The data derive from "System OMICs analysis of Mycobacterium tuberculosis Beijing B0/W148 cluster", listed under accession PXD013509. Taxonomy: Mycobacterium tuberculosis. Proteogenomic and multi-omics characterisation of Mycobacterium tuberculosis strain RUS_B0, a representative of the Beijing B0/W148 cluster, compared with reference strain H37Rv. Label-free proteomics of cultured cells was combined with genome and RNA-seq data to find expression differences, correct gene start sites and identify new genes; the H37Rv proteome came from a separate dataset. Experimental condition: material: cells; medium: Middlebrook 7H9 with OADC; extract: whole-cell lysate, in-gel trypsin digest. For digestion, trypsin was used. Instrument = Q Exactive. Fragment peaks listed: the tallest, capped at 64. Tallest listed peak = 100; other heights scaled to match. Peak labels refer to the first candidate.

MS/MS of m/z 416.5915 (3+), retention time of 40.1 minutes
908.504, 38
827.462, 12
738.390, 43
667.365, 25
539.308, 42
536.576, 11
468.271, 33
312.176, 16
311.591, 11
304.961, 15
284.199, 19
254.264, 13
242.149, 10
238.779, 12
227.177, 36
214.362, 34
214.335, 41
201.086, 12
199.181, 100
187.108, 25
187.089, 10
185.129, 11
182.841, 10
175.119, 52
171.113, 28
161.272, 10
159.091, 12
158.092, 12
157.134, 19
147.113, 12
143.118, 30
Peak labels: y1 +R at 175.119, y2 +H at 312.176, y4 +GV at 468.271, y5 +A at 539.308, y6 +Q at 667.365, y7 +A at 738.390, y9 +GL at 908.504, b2 +IL at 227.177, y1-NH3 at 158.092, a2 at 199.181, internal IG-CO at 143.118, internal LA-CO at 157.134, internal IG at 171.113, internal LA at 185.129, internal GLA at 242.149, internal LIG at 284.199
Rank 1: ILIGLAQAGVHR, 99%
Modifications: none; Chemical formula: C56H98N18O14; Calculated monoisotopic mass: 1246.7510 Da; Mass error: +1.3 ppm; Bond coverage: 8 of 11; Order taken from the database: G4-L5, G9-V10